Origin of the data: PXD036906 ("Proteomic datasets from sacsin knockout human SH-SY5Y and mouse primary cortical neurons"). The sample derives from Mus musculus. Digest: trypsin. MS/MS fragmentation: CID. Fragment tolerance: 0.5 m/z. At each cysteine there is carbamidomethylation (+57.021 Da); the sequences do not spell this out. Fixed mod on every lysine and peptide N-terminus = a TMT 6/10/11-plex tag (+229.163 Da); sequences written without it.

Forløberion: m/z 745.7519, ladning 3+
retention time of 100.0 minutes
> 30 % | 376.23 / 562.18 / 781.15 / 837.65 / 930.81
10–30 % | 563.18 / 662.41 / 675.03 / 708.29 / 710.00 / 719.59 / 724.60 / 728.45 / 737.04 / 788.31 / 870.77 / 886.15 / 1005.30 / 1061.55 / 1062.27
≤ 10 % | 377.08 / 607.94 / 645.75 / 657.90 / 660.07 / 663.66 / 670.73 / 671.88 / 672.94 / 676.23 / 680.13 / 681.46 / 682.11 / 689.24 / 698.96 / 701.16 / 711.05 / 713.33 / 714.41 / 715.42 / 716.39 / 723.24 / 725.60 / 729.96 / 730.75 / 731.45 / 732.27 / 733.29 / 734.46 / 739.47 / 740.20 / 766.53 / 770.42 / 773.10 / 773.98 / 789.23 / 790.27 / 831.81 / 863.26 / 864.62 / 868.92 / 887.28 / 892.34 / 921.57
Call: FQGILPSSGSEDLLWK (confidence 90%)
Elemental formula: C98[13C]8H165N21[15N]2O29; Precursor mass error: -0.6 ppm; Matched intensity: 43%; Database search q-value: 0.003; Organism: Mus musculus
What each peak is: y1 (376.23) | y2 or b3 (562.18) | y11++ or b12++ (724.60) | y12++ or b13++ (781.15) | y4 or b5 (788.31) | y13++ or b14++ (837.65) | b15++ (930.81)